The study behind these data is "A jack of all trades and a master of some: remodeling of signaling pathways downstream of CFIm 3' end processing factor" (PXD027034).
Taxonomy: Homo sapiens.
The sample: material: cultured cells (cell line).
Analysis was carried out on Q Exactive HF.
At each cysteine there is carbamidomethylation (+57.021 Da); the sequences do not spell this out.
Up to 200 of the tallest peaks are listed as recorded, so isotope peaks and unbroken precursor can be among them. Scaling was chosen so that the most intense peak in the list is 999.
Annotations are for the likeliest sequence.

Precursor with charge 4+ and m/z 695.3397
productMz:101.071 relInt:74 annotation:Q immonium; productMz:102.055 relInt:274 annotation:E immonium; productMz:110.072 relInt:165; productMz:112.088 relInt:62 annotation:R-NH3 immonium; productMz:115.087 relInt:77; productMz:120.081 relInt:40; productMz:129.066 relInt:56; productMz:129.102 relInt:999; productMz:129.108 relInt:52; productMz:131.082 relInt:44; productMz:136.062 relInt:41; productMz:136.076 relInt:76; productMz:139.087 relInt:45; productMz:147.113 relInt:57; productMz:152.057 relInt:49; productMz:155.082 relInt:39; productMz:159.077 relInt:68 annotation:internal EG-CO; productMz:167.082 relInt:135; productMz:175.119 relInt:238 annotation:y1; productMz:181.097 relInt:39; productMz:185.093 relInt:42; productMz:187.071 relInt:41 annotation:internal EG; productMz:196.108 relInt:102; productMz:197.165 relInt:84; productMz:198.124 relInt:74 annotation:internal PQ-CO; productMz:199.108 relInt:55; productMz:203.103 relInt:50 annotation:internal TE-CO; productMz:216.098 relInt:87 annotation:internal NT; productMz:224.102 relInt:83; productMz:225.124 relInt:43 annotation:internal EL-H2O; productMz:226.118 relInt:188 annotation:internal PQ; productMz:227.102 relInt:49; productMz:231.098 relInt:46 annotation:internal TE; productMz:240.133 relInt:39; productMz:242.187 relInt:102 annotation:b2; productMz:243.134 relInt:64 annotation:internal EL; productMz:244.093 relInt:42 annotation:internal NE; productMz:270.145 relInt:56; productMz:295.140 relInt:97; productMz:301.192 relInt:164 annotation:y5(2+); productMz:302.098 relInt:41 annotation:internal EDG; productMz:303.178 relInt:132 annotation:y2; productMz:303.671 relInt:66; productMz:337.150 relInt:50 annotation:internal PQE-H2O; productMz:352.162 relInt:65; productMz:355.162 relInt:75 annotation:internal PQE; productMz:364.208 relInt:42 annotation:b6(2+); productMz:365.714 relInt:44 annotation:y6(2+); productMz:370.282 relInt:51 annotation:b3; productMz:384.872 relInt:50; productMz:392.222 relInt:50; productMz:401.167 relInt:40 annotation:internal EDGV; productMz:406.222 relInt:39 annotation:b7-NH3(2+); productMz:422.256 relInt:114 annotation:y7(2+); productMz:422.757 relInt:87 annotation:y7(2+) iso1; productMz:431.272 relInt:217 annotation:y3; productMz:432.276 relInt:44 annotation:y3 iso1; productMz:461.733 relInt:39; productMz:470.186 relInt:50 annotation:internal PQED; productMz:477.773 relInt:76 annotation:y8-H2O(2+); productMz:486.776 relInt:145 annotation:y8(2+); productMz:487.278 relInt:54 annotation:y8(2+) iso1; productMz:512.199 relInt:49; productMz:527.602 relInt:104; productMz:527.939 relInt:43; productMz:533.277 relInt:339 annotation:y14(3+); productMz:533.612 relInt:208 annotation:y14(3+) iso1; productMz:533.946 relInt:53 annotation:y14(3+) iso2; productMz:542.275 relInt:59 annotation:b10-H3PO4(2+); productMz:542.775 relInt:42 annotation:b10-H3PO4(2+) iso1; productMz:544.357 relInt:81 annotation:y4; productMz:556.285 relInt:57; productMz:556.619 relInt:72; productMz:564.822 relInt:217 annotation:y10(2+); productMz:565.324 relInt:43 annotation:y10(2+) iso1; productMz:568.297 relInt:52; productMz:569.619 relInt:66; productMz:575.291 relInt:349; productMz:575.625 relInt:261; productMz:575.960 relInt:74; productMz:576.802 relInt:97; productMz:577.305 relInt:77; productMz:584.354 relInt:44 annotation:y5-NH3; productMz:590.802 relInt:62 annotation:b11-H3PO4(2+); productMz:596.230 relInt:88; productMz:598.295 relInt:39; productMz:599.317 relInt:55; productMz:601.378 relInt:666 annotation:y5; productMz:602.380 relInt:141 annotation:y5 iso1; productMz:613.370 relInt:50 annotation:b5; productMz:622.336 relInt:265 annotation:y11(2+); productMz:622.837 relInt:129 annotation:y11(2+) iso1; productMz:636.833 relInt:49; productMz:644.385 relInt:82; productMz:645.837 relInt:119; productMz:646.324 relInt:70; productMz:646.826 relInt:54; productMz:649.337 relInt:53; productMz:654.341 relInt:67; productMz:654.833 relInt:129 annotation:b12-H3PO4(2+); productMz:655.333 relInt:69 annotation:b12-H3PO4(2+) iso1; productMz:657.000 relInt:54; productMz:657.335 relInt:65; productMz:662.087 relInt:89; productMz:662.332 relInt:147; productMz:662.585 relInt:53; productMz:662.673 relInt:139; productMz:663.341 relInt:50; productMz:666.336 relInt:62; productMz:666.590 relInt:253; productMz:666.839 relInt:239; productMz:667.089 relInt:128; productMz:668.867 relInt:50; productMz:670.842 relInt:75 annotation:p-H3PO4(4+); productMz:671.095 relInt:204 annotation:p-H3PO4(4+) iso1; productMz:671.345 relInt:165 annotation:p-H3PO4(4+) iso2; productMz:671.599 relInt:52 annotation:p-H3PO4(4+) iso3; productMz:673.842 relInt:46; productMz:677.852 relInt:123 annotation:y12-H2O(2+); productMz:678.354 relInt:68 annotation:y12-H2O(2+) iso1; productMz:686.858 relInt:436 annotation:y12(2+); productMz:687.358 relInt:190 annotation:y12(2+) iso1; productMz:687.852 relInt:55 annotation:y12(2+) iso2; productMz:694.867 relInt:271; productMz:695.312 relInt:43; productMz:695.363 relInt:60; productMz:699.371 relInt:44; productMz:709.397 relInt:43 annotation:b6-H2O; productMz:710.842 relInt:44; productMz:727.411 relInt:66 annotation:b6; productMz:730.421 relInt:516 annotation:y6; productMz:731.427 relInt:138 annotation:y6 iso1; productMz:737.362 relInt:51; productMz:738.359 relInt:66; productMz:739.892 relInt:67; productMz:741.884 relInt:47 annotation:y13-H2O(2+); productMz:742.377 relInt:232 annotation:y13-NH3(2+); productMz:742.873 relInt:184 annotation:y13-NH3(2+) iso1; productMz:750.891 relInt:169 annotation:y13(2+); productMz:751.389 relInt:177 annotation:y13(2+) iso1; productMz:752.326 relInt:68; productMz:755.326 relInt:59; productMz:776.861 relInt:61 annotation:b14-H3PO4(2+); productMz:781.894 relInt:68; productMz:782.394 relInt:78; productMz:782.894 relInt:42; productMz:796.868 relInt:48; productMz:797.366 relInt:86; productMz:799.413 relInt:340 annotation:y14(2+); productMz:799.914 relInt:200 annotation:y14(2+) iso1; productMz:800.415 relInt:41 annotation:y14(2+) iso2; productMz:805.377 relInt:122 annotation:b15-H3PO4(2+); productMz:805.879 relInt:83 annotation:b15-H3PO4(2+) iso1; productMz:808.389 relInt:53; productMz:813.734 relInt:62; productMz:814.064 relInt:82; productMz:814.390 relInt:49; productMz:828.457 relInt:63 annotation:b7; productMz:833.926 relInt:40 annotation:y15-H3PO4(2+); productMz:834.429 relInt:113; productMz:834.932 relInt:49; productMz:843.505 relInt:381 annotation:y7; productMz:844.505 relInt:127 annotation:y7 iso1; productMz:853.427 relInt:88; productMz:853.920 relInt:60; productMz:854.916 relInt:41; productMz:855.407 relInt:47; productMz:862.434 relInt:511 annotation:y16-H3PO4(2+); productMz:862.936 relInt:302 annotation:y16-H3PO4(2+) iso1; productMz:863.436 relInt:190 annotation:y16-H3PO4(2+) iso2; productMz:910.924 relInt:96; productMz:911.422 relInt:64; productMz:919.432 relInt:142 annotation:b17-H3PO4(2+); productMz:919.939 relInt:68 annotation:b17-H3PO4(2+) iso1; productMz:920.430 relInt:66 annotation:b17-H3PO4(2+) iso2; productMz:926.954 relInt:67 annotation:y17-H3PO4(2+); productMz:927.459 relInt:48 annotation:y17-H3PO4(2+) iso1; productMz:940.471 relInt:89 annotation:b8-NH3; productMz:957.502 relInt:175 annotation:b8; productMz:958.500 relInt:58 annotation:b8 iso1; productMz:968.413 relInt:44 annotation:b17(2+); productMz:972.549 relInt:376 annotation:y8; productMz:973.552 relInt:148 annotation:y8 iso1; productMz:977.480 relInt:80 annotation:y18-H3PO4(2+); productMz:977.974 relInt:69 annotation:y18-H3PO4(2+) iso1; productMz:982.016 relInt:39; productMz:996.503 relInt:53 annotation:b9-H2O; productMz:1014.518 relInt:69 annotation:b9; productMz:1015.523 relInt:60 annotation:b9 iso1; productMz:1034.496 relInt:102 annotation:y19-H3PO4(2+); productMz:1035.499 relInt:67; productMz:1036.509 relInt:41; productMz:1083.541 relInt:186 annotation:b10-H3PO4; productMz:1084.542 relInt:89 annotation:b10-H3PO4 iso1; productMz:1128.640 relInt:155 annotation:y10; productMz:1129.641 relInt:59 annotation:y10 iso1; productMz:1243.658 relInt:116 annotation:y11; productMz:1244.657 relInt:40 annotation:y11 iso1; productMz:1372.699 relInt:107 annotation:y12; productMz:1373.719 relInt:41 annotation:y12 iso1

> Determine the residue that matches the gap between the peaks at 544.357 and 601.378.
The spacing of 57.021 matches glycine (G), whose residue mass is 57.021.

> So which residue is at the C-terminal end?
The residue is arginine (R).

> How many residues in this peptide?
24 residues.

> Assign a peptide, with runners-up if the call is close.
  KIKNENTEGS(ph)PQEDGVELEGLKQR (prob. 0.99)